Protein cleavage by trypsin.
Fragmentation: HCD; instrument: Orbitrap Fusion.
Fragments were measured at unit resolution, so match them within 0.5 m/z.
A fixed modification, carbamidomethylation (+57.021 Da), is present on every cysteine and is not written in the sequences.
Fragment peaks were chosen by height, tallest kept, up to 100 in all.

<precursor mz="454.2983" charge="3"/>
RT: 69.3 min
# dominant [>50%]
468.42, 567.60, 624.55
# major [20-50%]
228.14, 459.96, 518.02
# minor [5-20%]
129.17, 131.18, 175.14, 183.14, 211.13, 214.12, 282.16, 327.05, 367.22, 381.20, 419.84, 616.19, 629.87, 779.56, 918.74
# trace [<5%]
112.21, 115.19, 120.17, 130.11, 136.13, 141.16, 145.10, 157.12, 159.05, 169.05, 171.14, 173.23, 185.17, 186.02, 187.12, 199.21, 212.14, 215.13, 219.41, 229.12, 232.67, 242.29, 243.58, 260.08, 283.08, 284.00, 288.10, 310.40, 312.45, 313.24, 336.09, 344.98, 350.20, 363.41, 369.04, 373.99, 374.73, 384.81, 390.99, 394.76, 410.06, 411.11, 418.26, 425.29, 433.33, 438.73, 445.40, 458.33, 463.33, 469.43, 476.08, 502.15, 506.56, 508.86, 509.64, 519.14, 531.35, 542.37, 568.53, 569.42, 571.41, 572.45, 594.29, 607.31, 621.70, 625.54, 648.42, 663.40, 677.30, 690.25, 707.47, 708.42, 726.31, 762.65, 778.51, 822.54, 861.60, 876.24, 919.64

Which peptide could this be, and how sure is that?
1. LNVVPLRLPALR: confident

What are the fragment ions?
- y1, 175.14
- b2-17, 211.13
- b2, 228.14
- y8-17(2+), 459.96
- y8(2+), 468.42
- y9(2+), 518.02
- y10(2+), 567.60
- y5, 569.42
- y11(2+), 624.55